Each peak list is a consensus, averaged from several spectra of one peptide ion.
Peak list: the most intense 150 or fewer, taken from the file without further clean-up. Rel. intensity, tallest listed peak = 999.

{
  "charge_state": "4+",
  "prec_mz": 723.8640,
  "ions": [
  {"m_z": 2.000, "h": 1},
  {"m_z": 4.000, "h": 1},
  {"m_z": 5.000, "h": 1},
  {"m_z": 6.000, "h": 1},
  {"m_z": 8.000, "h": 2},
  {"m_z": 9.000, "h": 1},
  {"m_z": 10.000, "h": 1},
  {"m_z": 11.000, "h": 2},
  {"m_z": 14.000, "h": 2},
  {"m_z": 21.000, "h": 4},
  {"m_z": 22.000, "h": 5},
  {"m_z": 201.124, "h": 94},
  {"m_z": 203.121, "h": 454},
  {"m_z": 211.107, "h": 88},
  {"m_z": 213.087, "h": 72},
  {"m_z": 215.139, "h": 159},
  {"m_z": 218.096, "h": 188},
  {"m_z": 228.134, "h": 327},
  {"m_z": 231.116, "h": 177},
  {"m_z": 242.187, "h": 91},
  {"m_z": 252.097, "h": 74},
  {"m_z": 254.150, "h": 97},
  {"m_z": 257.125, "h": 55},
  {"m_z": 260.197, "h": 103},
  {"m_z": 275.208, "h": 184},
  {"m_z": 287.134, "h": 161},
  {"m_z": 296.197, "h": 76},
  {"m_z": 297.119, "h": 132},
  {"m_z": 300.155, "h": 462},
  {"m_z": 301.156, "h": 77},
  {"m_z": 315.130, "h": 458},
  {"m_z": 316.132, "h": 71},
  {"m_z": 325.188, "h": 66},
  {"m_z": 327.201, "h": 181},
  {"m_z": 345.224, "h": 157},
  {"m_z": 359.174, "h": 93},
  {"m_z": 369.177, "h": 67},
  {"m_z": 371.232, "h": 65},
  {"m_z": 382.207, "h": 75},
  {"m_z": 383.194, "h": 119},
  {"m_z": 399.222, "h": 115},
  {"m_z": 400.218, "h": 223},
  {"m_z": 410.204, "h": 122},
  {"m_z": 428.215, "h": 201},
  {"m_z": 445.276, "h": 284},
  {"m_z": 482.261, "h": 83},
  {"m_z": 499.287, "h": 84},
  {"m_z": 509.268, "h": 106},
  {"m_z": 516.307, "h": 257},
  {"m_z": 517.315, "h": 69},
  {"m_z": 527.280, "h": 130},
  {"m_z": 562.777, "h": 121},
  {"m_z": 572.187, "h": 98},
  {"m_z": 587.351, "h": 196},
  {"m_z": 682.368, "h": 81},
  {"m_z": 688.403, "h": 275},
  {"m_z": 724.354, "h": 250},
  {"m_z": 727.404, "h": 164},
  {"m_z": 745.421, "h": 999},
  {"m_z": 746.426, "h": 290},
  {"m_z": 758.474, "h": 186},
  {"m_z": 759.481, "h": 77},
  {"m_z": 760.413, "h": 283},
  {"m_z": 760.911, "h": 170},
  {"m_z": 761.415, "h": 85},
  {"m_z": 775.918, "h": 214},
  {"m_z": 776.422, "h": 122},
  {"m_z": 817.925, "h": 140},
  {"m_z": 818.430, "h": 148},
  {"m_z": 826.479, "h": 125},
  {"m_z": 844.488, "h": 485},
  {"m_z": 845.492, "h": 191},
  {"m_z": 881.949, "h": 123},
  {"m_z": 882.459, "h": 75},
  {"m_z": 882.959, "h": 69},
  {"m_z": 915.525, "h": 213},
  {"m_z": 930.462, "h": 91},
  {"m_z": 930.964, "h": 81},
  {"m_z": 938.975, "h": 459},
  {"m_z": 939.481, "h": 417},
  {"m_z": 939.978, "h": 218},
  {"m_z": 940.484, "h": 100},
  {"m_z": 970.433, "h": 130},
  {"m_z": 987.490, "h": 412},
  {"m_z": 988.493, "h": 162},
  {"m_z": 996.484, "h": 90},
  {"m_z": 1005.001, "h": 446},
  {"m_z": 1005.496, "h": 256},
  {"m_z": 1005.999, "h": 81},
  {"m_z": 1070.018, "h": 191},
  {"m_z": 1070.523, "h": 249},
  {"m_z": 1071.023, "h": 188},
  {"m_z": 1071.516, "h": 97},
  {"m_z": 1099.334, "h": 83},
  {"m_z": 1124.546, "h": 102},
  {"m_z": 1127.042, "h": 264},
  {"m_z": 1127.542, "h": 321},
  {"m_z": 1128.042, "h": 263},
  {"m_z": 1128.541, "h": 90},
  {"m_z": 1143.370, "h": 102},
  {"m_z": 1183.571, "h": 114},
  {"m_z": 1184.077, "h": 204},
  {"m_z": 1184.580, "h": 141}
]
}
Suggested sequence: GAGEIVLNMMNQDGVRNGYDLEQLKK, confident
Elemental formula: C122H202N36O41S2; Stretches of unproven order: G1-E4, G14-V15, R16-D20, L21-L24
Identified fragments:
y(2) 275.208
a(4) 287.134
b(4)-H2O 297.119
internal-GEI 300.155
internal-GEI M+1 301.156
b(4) 315.130
b(4) M+1 316.132
internal-VLN 327.201
internal-LNM 359.174
y(6)-NH3^2 371.232
internal-GEIV 399.222
a(5) 400.218
b(5)-H2O 410.204
b(5) 428.215
a(6) 499.287
b(6)-H2O 509.268
b(6) 527.280
y(11)^2 682.368
y(6) 758.474
y(6) M+1 759.481
y(13)^2 760.413
y(13)^2 M+1 760.911
y(13)^2 M+2 761.415
y(14)^2 817.925
y(14)^2 M+1 818.430
y(15)^2 881.949
y(15)^2 M+1 882.459
y(15)^2 M+2 882.959
y(16)-NH3^2 930.462
y(16)-NH3^2 M+1 930.964
y(16)^2 938.975
y(16)^2 M+1 939.481
y(16)^2 M+2 939.978
y(16)^2 M+3 940.484
y(18)^2 1070.018
y(18)^2 M+1 1070.523
y(18)^2 M+2 1071.023
y(18)^2 M+3 1071.516
y(19)^2 1127.042
y(19)^2 M+1 1127.542
y(19)^2 M+2 1128.042
y(19)^2 M+3 1128.541
y(20)^2 1183.571
y(20)^2 M+1 1184.077
y(20)^2 M+2 1184.580

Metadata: Sample organism: Escherichia coli. Fragmentation by HCD.